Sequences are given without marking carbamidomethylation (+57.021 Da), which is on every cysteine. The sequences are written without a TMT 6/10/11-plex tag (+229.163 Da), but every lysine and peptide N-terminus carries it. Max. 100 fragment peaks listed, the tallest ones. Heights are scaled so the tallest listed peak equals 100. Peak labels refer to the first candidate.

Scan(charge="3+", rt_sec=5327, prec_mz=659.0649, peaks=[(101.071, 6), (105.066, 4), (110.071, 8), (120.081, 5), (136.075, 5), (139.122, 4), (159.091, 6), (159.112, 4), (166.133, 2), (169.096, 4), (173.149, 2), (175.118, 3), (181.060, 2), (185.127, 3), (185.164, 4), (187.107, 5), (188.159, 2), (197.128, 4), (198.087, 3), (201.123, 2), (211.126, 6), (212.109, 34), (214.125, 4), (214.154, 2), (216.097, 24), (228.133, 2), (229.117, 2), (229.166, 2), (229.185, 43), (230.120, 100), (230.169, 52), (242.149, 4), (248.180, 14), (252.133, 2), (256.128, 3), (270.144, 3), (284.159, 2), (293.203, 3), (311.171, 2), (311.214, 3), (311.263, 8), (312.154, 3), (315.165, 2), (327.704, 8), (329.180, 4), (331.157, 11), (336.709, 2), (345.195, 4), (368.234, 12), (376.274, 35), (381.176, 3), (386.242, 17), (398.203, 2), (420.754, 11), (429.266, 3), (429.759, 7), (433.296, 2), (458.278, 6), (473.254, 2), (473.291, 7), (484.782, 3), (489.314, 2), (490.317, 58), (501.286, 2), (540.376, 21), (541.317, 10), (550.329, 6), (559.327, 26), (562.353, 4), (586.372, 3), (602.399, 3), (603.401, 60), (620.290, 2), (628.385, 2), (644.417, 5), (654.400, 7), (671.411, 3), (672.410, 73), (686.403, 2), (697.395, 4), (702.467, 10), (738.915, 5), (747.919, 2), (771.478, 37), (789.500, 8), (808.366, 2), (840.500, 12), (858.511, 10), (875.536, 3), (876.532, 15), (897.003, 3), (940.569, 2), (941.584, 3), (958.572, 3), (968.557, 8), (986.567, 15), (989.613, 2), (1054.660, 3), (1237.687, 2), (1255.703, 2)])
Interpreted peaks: 672.410 b4+; 603.401 y3+; 490.317 y2+; 230.169 tag ion; 771.478 b5+; 376.274 y1+; 559.327 b3+; 216.097 int SQ; 876.532 y6+; 986.567 b7+; 840.500 b6-H2O+; 702.467 y4+; 858.511 b6+; 541.317 b3-H2O+; 789.500 y5+; 968.557 b7-H2O+; 473.291 y2-NH3+; 654.400 b4-H2O+; 458.278 b2+; 550.329 y8-H2O++; 101.071 Imm-Q; 187.107 int VS; 644.417 a4+; 345.195 b1+; 329.180 int SQL; 169.096 int VS-H2O; 242.149 int QL; 159.112 int VS-CO; 198.087 int SQ-H2O; 586.372 y3-NH3+; 958.572 a7+; 311.171 int SQL-H2O; 214.154 int QL-CO; 989.613 y7+; 201.123 int LS; 315.165 int VSQ; 1255.703 b10-H2O+; 228.133 int IN
Interpretation: DLTLVSQLSSVINK (0.99)
Backbone bonds with an ion: 13 of 13 | Protein: PHD finger protein 20-like protein 1 (Phf20l1, Q8CCJ9) | Residues: 379-392 | Order taken from the database: none

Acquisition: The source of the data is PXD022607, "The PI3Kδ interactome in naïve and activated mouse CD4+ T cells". Derived from Mus musculus. Sample conditions: material: CD4+ T cell blasts; extract: streptavidin affinity purification; mixed: p110δ-AviTag vs control pull-down, unstimulated vs TCR-stimulated. Digestion protease: trypsin. Setup: Q Exactive Plus, HCD.